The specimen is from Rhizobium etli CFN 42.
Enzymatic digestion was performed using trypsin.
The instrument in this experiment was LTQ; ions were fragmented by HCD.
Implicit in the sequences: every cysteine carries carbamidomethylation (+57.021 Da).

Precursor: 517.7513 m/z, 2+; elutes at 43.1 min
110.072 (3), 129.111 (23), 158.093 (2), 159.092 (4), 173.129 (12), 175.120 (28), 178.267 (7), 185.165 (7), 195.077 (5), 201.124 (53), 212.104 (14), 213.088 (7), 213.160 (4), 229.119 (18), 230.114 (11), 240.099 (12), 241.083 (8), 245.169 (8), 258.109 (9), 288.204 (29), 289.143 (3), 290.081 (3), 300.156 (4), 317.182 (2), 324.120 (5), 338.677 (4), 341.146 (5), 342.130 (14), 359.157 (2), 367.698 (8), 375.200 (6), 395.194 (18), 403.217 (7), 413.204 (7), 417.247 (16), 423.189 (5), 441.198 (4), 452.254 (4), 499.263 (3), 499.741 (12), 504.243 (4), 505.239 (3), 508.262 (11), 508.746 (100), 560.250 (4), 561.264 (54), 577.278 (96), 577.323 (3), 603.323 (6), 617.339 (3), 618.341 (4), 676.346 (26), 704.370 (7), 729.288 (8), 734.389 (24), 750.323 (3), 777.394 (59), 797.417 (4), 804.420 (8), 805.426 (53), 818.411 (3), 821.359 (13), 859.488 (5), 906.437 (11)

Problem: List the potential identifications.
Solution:
- QETVCEIR (prob. 0.99)

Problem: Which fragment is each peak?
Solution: 175.120 y1; 288.204 y2; 417.247 y3; 577.278 y4; 289.143 y4^2; 676.346 y5; 338.677 y5^2; 777.394 y6; 906.437 y7; 258.109 b2; 359.157 b3; 158.093 y1-NH3; 560.250 y4-NH3; 240.099 b2-H2O; 241.083 b2-NH3; 341.146 b3-H2O; 342.130 b3-NH3; 441.198 b4-NH3; 729.288 b6-H2O; 230.114 a2; 508.746 p-H2O^2; 173.129 TV-CO internal; 201.124 TV internal; 290.081 CE internal